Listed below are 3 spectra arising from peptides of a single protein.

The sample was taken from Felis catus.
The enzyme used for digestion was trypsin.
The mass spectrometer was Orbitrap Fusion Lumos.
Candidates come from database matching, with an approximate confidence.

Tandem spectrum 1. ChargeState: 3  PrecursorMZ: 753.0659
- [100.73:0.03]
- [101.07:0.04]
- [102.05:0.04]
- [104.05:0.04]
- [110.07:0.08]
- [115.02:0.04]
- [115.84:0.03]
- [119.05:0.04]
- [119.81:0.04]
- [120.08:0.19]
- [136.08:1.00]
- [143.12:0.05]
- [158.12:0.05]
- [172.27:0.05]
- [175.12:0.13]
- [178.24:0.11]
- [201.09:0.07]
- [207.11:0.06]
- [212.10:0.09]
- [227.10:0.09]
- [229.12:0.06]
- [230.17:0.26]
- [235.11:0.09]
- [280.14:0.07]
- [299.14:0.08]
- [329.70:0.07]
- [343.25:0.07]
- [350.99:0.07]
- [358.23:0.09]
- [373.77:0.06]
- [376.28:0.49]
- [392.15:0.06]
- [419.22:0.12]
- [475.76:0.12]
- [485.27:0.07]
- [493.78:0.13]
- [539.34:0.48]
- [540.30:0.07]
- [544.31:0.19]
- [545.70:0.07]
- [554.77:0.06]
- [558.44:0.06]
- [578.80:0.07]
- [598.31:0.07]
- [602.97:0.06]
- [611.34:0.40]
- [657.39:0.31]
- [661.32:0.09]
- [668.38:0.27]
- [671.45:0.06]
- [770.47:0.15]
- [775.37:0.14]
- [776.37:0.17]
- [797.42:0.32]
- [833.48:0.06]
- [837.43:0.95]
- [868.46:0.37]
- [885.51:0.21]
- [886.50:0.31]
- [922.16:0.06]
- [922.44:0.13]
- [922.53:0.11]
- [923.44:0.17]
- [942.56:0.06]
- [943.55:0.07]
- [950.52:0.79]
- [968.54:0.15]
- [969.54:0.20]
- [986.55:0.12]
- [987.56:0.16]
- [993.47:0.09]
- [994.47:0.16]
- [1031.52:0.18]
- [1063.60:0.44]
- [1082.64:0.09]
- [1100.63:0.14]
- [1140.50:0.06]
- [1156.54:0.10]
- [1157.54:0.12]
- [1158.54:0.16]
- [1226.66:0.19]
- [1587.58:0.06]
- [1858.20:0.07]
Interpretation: (tmt)-FYAPELLYYAEEYK(tmt) (99%)
Peak identities: 376.28 y1+, 539.34 y2+, 668.38 y3+, 797.42 y4+, 868.46 y5+, 1031.52 y6+, 540.30 b2+, 611.34 b3+, 837.43 b5+, 950.52 b6+, 1063.60 b7+, 1226.66 b8+, 922.53 a6+, 201.09 internal-AE, 207.11 internal-YA-CO, 227.10 internal-PE, 235.11 internal-YA, 102.05 Imm-E, 120.08 Imm-F, 136.08 Imm-Y, 230.17 intact tag

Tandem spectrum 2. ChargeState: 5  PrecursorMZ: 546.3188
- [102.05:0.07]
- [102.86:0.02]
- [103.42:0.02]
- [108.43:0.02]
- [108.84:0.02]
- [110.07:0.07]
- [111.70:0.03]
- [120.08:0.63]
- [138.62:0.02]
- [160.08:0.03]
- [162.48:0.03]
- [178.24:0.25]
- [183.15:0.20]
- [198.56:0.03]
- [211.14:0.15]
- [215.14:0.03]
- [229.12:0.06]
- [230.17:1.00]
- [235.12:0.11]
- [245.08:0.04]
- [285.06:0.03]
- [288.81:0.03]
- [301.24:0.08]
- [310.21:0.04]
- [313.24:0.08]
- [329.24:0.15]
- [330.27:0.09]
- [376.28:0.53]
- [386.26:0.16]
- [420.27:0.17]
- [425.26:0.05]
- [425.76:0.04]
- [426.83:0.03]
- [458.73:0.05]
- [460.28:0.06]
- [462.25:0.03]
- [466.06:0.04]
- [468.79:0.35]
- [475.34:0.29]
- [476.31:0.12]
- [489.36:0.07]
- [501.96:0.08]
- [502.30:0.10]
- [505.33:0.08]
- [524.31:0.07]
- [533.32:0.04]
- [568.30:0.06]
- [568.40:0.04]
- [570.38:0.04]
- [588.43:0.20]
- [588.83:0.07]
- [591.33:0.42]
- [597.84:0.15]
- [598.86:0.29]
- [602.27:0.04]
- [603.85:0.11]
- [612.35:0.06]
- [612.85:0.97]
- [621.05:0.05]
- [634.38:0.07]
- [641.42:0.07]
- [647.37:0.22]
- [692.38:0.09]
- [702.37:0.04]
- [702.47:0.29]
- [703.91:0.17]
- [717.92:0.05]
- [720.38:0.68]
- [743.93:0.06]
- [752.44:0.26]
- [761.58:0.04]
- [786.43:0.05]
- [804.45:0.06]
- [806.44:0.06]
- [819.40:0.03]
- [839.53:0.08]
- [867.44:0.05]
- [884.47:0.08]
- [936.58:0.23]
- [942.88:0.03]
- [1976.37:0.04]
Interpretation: (tmt)-VFDEFK(tmt)PLVEEPHNLVK(tmt) (99%)
Peak identities: 376.28 y1+, 475.34 y2+, 588.43 y3+, 702.47 y4+, 839.53 y5+, 420.27 y5++, 936.58 y6+, 468.79 y6++, 533.32 y7++, 597.84 y8++, 647.37 y9++, 703.91 y10++, 752.44 y11++, 501.96 y11+++, 621.05 y12+++, 329.24 b1+, 476.31 b2+, 591.33 b3+, 720.38 b4+, 867.44 b5+, 612.85 b6++, 717.92 b8++, 460.28 y6-NH3++, 524.31 y7-H2O++, 588.83 y8-H2O++, 743.93 y11-NH3++, 702.37 b4-H2O+, 603.85 b6-H2O++, 301.24 a1+, 692.38 a4+, 183.15 internal-PL-CO, 211.14 internal-PL, 229.12 internal-VE, 235.12 internal-PH, 245.08 internal-DE, 310.21 internal-PLV, 505.33 internal-FK(tmt), 568.30 internal-PLVEE, 568.40 internal-K(tmt)PL, 634.38 internal-EFK(tmt), 102.05 Imm-E, 110.07 Imm-H, 120.08 Imm-F, 230.17 intact tag, 502.30 y11+++ isotope

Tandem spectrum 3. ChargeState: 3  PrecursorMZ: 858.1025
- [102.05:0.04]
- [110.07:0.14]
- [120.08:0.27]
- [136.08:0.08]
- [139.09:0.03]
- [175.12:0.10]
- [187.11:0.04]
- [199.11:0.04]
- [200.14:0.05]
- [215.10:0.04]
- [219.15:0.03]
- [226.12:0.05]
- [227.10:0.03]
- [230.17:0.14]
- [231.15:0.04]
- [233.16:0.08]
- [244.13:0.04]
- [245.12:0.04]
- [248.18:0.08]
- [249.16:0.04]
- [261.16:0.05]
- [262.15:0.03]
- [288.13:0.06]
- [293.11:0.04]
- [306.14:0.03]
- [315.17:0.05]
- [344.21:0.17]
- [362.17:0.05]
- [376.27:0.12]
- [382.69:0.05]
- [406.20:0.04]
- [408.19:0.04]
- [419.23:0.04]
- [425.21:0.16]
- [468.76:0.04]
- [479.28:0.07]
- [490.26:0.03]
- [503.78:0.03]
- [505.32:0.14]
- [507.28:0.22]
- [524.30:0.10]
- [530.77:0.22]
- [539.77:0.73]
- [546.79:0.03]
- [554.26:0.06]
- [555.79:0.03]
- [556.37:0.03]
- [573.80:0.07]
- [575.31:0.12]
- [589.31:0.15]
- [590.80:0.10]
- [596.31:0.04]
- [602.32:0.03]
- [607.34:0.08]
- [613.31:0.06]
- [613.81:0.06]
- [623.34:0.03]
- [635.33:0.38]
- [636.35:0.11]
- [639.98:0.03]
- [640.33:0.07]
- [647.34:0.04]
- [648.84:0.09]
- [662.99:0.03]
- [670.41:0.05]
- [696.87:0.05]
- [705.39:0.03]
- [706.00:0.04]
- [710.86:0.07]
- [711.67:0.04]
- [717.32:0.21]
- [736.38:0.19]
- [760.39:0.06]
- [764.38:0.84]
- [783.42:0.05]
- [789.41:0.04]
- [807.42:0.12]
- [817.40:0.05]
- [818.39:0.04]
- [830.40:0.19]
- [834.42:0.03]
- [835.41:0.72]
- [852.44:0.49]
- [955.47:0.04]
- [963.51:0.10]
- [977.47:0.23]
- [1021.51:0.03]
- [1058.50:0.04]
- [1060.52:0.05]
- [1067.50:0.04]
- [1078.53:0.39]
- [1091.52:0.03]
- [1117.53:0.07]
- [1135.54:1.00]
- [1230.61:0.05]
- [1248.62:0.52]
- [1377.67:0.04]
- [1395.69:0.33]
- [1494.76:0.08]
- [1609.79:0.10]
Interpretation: NYQEAK(tmt)DVFLGTFLYEYSR (98%)
Peak identities: 175.12 y1+, 262.15 y2+, 425.21 y3+, 554.26 y4+, 717.32 y5+, 830.40 y6+, 977.47 y7+, 1135.54 y9+, 1248.62 y10+, 1395.69 y11+, 1609.79 y13+, 963.51 b6+, 1078.53 b7+, 539.77 b7++, 589.31 b8++, 245.12 y2-NH3+, 408.19 y3-NH3+, 1117.53 y9-H2O+, 1230.61 y10-H2O+, 1377.67 y11-H2O+, 1060.52 b7-H2O+, 530.77 b7-H2O++, 789.41 b12-H2O++, 187.11 internal-DV-CO, 215.10 internal-DV, 233.16 internal-FL-CO, 261.16 internal-FL, 288.13 internal-GTF-H2O, 293.11 internal-YE, 306.14 internal-GTF, 362.17 internal-DVF, 406.20 internal-LYE, 419.23 internal-FLGT, 102.05 Imm-E, 120.08 Imm-F, 136.08 Imm-Y, 230.17 intact tag

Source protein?
Albumin (ALB, P49064).

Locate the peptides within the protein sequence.
FYAPELLYYAEEYK (173-186), NYQEAKDVFLGTFLYEYSR (342-360), VFDEFKPLVEEPHNLVK (397-413).

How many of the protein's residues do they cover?
50 of 608 amino acid residues (8%).